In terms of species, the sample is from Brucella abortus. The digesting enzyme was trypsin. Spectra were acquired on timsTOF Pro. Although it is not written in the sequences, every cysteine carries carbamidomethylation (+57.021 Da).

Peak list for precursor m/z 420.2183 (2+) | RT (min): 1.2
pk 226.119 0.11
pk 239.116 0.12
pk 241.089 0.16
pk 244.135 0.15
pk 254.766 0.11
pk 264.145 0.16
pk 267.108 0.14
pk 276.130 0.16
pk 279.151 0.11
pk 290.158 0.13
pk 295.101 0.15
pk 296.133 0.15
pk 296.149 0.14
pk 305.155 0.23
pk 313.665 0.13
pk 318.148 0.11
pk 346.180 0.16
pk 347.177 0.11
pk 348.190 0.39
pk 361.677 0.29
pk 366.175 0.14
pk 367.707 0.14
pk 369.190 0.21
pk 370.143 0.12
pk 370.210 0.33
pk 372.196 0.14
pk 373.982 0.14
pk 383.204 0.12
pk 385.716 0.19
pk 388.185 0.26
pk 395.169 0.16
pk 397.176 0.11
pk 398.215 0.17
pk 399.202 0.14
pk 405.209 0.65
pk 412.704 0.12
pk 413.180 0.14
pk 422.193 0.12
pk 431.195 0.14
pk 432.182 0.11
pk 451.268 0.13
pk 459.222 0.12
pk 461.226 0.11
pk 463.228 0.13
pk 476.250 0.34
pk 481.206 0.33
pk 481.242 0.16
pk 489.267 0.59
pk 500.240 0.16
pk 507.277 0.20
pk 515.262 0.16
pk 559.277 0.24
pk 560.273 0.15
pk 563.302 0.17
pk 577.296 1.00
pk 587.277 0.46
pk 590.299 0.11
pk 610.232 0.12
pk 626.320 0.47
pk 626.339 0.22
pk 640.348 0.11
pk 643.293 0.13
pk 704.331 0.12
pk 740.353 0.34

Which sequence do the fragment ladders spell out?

Precursor: m/z 420.2183; charge: 2+; neutral mass: 838.422 Da.

y series, read from the C-terminus, starting from water plus a proton (19.018):
y ion 348.190: +329.172 = an unread stretch
y ion 405.209: +57.019 = G
y ion 476.250: +71.041 = A
y ion 577.296: +101.046 = T
y ion 740.353: +163.057 = Y
MH+ exceeds the last y ion by 99.08, corresponding to V

Reading, N- to C-terminus: VYTAG<329.172> (unresolved stretches are given as masses).

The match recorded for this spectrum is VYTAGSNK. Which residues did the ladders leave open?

329.172 Da is SNK, whose residues add up to 329.170.
Its calculated mass is 838.418 Da, and the precursor gives 838.422.

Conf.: secure
Ions assigned:
577.296 y6
405.209 y4
348.190 y3
740.353 y7
476.250 y5
361.677 y7-H2O++
388.185 y4-NH3
559.277 y6-H2O
346.180 b3-H2O
560.273 y6-NH3
459.222 y5-NH3